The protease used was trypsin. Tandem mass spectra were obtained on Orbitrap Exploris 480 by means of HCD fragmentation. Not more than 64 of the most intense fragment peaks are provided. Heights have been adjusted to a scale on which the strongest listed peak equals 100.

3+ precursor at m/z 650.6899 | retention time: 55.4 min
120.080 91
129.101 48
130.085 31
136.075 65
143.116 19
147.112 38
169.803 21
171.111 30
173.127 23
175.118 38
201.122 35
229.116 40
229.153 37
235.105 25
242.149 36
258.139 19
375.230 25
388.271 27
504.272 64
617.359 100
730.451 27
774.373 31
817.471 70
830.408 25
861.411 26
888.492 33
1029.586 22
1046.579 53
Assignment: LDSFIQSIGTASILETVR (confidence 0.90)
Elemental formula: C86H144N22O29
Theoretical neutral mass: 1949.0470 Da
Precursor mass error: +0.5 ppm
Explained intensity: 65%
Cleavages seen: 9 of 17
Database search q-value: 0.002
Measured neutral mass: 1949.048 Da
Assigned peaks: 120.080 immonium F, 143.116 int IG-CO, 171.111 int IG, 175.118 y1, 201.122 a2, 229.116 b2, 235.105 int SF, 242.149 int IQ, 375.230 y3, 504.272 y4, 617.359 y5, 730.451 y6, 774.373 b7-NH3, 817.471 y7, 888.492 y8, 1046.579 y10